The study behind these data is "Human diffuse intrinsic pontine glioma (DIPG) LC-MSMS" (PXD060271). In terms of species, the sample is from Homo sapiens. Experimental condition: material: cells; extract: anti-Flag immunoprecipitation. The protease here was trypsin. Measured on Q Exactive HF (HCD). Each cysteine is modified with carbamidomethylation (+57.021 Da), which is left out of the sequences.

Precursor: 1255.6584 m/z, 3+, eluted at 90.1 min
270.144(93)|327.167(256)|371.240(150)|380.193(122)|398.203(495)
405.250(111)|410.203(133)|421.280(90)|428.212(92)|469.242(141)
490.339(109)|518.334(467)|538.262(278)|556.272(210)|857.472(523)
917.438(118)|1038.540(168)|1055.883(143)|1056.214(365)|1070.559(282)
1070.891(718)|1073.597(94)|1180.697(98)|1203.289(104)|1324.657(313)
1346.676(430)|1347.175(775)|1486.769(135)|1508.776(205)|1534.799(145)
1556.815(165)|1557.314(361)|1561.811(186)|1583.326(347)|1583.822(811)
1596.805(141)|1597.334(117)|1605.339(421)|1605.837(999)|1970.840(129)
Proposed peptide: ASPATQPPPLLPPSATGPDATVGGPAPTPLLPPSATASVK, carrying a potassium ion in place of a proton (+37.956 Da) at an undetermined site
Conf.: about even, 40%
Competing matches: none of these (about even, 60%)
Precursor neutral mass: 3763.953 Da
Ions assigned: {"y34++ isotope": 1605.837, "b17": 1583.822, "y29++ isotope": 1347.175, "y9": 857.472, "int PATQ": 398.203, "int PPPLL": 518.334, "y29++": 1346.676, "y34++": 1605.339, "y33++ isotope": 1557.314, "b6-H2O": 538.262, "b4": 327.167, "b6": 556.272, "y33++": 1556.815, "b5-H2O": 410.203, "int PPPL": 405.250, "y12": 1180.697, "b11": 1073.597, "int PAT": 270.144, "b5": 428.212, "int PPLL": 421.280}